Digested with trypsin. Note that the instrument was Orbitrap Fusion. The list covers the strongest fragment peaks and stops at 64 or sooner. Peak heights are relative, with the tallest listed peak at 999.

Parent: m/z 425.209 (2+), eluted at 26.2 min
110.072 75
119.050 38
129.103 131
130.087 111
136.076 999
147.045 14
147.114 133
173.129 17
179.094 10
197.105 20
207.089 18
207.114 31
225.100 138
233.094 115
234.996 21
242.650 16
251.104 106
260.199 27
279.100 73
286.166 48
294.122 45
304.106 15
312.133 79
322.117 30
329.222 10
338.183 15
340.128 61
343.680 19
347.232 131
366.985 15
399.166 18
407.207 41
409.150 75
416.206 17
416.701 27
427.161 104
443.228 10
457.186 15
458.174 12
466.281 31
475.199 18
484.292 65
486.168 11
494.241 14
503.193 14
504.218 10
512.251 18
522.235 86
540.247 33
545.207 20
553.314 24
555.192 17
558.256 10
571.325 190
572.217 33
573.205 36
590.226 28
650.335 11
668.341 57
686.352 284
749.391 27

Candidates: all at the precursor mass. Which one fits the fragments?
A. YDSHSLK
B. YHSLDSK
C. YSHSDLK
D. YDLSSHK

Answer: A (YDSHSLK).

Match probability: 99%
Interpreted peaks: Imm-H 110.072 | y(1)-H2O 129.103 | y(1)-NH3 130.087 | Imm-Y 136.076 | y(1) 147.114 | internal-SH-CO 197.105 | internal-SH-H2O 207.089 | internal-SH 225.100 | y(4)++ 242.650 | a(2) 251.104 | y(2) 260.199 | b(2) 279.100 | y(5)++ 286.166 | internal-SHS-H2O 294.122 | internal-SHS 312.133 | internal-DSH-H2O 322.117 | y(3)-H2O 329.222 | internal-HSL 338.183 | internal-DSH 340.128 | y(6)++ 343.680 | y(3) 347.232 | p-H2O++ 416.206 | p-NH3++ 416.701 | internal-DSHS 427.161 | y(4)-H2O 466.281 | a(4) 475.199 | y(4) 484.292 | b(4) 503.193 | y(5)-H2O 553.314 | y(5) 571.325 | b(5)-H2O 572.217 | b(5) 590.226 | y(6)-H2O 668.341 | y(6) 686.352